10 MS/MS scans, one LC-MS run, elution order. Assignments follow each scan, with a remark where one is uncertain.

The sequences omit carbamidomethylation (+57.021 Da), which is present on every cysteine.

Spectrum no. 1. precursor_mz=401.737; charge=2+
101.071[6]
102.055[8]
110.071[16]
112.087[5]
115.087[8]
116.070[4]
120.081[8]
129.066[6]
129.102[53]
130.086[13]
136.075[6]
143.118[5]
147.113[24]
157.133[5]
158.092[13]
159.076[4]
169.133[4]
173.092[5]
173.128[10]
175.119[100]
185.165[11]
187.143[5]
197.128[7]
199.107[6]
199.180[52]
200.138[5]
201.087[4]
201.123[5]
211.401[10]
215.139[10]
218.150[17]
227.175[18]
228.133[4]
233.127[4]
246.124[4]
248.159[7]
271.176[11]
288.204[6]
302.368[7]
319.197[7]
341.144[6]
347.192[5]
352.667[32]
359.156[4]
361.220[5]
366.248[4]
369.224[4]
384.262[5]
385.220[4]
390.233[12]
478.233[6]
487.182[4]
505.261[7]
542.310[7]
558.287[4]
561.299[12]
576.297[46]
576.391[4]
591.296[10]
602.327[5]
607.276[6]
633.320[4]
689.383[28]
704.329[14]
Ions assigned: 147.113 y1; 218.150 y2; 319.197 y3; 390.233 y4; 505.261 y5; 576.297 y6; 689.383 y7; 227.175 b2; 129.102 y1-H2O; 130.086 y1-NH3; 200.138 y2-H2O; 201.123 y2-NH3; 558.287 y6-H2O; 199.180 a2; 359.156 int ADAT
Potential peptides:
1. ILADATAK (98%)
Calculated monoisotopic mass: 801.4596 Da
Bonds covered: 7 of 7
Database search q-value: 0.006
Residues the ladder does not order: none

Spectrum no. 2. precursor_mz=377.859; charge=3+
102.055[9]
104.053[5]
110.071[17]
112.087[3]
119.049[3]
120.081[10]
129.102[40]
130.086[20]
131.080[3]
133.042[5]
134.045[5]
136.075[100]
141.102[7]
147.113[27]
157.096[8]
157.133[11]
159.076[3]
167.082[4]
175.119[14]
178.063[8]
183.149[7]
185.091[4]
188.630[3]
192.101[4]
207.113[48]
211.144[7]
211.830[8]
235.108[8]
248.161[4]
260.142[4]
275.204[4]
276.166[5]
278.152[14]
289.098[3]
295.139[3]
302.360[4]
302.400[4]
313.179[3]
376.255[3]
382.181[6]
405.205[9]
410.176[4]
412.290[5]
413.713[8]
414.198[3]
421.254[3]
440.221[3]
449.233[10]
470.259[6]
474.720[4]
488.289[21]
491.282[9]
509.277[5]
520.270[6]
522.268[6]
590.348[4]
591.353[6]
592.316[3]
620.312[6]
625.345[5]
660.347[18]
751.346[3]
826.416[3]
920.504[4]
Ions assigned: 147.113 y1; 278.152 y2; 488.289 y4; 625.345 y5; 313.179 y5(2+); 826.416 y7; 413.713 y7(2+); 449.233 y8(2+); 235.108 b2; 129.102 y1-H2O; 130.086 y1-NH3; 260.142 y2-H2O; 405.205 y7-NH3(2+); 440.221 y8-H2O(2+); 207.113 a2; 131.080 int AS-CO; 159.076 int AS; 183.149 int PI-CO; 211.144 int PI; 410.176 int ASNH; 104.053 immonium M; 110.071 immonium H; 136.075 immonium Y
Potential peptides:
1. AYASNHPIMK (90%)
Calculated monoisotopic mass: 1130.5543 Da
Bonds covered: 6 of 9
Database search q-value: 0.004
Taxon: Mus musculus
Residues the ladder does not order: A1-Y2, S4-N5, P7-I8

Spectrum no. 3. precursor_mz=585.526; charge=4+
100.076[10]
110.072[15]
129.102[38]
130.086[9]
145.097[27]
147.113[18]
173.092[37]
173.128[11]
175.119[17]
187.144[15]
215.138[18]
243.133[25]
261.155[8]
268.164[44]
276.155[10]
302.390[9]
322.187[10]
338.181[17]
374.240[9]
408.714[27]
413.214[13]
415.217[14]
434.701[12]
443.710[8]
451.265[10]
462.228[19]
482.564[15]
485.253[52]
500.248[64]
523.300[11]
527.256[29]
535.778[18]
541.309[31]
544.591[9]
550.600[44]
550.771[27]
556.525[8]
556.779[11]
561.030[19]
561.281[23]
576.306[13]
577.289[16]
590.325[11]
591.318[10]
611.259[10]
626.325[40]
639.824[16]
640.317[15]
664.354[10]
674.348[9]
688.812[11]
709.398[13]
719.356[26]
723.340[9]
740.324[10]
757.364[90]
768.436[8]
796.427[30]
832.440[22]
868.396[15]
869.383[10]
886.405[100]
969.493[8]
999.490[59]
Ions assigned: nothing assigned
Potential peptides: unknown
Seems to contain ions of: ATLEMVNHEK/2 at m/z 586.29, with 147.113 y1; 173.092 b2; 276.155 y2; 413.214 y3; 415.217 b4; 527.256 y4; 626.325 y5; 757.364 y6; 886.405 y7; 999.490 y8

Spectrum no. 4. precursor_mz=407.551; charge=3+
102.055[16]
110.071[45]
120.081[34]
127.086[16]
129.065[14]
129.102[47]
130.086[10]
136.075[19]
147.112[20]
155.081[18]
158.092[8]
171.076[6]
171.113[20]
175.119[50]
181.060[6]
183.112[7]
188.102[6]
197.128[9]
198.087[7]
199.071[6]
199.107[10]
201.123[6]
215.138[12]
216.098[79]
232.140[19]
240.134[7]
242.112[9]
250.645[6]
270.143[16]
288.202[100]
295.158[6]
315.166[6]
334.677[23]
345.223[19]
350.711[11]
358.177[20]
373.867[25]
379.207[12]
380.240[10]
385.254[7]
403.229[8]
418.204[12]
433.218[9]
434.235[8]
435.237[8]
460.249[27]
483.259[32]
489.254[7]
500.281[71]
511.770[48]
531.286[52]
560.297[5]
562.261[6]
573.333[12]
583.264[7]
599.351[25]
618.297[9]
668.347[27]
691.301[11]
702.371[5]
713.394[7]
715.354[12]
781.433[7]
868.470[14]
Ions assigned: 175.119 y1; 345.223 y3; 460.249 y4; 531.286 y5; 668.347 y6; 334.677 y6(2+); 781.433 y7; 868.470 y8; 483.259 y9(2+); 511.770 y10(2+); 560.297 y11(2+); 373.867 y11(3+); 199.107 b2; 158.092 y1-NH3; 171.113 a2; 242.112 int GPS; 435.237 int PSLH; 110.071 immonium H
Potential peptides:
1. TPGPSLHADAVR (99%)
Calculated monoisotopic mass: 1219.6309 Da
Bonds covered: 10 of 11
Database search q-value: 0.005
Taxon: Mus musculus
Residues the ladder does not order: A10-V11

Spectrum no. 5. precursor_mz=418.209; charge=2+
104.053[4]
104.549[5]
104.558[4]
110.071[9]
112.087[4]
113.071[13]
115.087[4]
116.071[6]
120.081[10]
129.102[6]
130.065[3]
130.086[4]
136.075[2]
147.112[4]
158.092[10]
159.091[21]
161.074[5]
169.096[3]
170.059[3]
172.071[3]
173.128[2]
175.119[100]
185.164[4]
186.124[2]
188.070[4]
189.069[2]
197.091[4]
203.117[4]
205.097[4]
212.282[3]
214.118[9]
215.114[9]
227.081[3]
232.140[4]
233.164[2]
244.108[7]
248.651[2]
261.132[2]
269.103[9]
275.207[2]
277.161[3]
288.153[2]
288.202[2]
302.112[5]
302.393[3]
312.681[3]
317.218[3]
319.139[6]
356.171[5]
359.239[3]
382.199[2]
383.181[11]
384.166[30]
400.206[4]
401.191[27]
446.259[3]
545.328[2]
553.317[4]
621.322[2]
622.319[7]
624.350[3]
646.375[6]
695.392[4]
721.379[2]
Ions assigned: nothing assigned
Potential peptides: unknown

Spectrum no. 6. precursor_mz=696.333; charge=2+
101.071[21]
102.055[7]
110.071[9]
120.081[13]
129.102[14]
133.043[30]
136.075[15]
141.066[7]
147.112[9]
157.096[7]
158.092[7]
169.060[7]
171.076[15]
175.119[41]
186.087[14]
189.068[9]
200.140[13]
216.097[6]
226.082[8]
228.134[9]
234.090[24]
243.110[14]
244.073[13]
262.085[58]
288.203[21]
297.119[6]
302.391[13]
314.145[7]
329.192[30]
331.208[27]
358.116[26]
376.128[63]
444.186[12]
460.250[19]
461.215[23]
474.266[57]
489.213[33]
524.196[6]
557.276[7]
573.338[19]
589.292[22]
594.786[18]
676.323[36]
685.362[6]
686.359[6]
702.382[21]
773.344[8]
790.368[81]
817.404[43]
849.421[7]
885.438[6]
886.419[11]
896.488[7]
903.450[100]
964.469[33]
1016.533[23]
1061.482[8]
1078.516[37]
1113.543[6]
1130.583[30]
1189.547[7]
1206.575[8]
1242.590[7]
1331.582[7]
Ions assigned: 175.119 y1; 331.208 y3; 460.250 y4; 573.338 y5; 702.382 y6; 817.404 y7; 964.469 y8; 1078.516 y9; 1206.575 y10; 186.087 b2; 314.145 b3; 685.362 y6-NH3; 1189.547 y10-NH3; 594.786 y10-H2O(2+); 169.060 b2-NH3; 297.119 b3-NH3; 158.092 a2; 101.071 immonium Q; 102.055 immonium E; 120.081 immonium F
Potential peptides:
1. ANQNFDEIEGVR (99%)
Calculated monoisotopic mass: 1390.6477 Da
Bonds covered: 9 of 11
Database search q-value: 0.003
Residues the ladder does not order: A1-N2, G10-V11

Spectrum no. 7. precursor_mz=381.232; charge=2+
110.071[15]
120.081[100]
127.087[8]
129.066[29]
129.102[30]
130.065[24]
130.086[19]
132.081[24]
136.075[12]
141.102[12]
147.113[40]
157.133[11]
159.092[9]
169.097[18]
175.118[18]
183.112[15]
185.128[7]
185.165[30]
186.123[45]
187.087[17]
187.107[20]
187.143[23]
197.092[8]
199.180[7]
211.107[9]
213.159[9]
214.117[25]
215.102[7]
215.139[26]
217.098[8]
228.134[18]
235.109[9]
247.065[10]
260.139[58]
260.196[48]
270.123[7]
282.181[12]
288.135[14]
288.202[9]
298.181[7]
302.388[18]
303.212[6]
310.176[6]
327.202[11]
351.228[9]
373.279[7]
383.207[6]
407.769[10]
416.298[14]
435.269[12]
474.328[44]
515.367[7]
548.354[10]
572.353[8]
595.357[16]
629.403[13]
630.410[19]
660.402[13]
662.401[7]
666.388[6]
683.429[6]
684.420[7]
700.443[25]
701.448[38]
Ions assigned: nothing assigned
Potential peptides: no confident match
Seems to contain ions of: LNVLANVIRK/3 at m/z 380.58, with 147.113 y1; 228.134 b2; 303.212 y2; 327.202 b3; 416.298 y3; 515.367 y4; 629.403 y5; 700.443 y6

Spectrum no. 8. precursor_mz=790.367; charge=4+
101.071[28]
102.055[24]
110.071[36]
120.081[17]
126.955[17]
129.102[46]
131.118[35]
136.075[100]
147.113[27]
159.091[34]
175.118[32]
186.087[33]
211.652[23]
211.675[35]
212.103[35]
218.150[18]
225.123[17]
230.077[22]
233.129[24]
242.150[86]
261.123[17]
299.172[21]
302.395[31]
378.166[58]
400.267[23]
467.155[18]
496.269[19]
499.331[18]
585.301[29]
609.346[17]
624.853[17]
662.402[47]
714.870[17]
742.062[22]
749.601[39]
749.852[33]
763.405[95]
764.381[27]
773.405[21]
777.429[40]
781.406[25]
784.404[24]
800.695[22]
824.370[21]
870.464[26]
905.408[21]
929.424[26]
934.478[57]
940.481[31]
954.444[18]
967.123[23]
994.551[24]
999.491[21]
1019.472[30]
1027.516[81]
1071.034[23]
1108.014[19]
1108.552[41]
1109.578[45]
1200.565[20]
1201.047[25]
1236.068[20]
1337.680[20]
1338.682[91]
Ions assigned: 175.118 y1; 400.267 y3; 499.331 y4; 662.402 y5; 777.429 y6; 940.481 y7; 1027.516 y16(2+); 1200.565 y18(2+); 800.695 y18(3+); 1236.068 y19(2+); 824.370 y19(3+); 749.601 y24(4+); 261.123 b2; 954.444 y15-H2O(2+); 1019.472 b17-H2O(2+); 233.129 a2; 378.166 int DYV; 101.071 immonium Q; 102.055 immonium E; 110.071 immonium H; 136.075 immonium Y; 159.091 immonium W; 749.852 y24(4+)+i; 1201.047 y18(2+)+i
Potential peptides:
1. YPNAELAWCQEEHKNQGYYDYVKPR (90%)
Calculated monoisotopic mass: 3157.4352 Da
Bonds covered: 11 of 24
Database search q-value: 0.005
Residues the ladder does not order: N3-L6, W8-C9, Q10-Y18, K23-P24

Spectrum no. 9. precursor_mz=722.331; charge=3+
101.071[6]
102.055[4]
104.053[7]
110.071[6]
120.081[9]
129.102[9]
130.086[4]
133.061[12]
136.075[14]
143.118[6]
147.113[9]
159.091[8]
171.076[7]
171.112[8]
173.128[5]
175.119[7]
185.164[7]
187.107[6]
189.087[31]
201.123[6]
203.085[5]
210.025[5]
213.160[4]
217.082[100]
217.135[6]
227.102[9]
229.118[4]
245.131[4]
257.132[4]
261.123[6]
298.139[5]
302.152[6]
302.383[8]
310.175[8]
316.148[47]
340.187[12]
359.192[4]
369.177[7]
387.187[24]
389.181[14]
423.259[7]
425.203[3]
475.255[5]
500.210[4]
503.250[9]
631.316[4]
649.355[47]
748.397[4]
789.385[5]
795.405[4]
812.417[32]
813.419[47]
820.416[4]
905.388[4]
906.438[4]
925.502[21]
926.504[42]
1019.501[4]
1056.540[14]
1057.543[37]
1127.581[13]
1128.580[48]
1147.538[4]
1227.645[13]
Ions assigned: nothing assigned
Potential peptides: not identified
Seems to contain ions of: SEVAMLYPELYK/2 at m/z 721.87, with 147.113 y1; 217.082 b2; 310.175 y2; 316.148 b3; 387.187 b4; 423.259 y3; 631.316 b6; 649.355 y5; 812.417 y6; 925.502 y7; 1056.540 y8; 1127.581 y9

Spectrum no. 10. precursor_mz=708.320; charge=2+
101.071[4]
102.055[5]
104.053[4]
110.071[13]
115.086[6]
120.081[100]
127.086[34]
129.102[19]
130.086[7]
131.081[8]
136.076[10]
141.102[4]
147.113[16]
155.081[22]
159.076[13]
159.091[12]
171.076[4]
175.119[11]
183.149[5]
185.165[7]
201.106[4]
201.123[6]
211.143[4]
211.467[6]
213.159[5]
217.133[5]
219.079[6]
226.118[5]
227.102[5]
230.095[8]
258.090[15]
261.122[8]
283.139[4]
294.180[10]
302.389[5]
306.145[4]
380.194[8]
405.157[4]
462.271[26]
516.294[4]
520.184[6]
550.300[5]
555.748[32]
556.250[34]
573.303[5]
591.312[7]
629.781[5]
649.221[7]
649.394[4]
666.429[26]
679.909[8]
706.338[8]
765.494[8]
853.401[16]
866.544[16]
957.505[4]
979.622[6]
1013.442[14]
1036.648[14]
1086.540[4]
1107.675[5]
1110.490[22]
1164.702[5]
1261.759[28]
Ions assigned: 147.113 y1; 294.180 y2; 462.271 y4; 591.312 y5; 706.338 y6; 853.401 y7; 1013.442 y8; 1110.490 y9; 555.748 y9(2+); 159.076 b2; 306.145 b3; 129.102 y1-H2O; 130.086 y1-NH3; 573.303 y5-H2O; 131.081 a2; 405.157 int FPC; 520.184 int PCFD; 649.221 int PCFDE; 102.055 immonium E; 120.081 immonium F; 556.250 y9(2+)+i
Potential peptides:
1. SAFPCFDEPAFK (99%)
Calculated monoisotopic mass: 1414.6227 Da
Bonds covered: 9 of 11
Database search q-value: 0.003
Residues the ladder does not order: S1-A2, P9-A10

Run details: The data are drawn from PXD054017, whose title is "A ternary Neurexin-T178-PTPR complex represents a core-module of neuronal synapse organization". The study covers Mus musculus and Rattus norvegicus. Sample conditions: material: brain membrane fraction; treatment: none (input membranes); method: Q Exactive HF-X, HCD top25. Protease for the digest: trypsin. Fragmentation technique: HCD.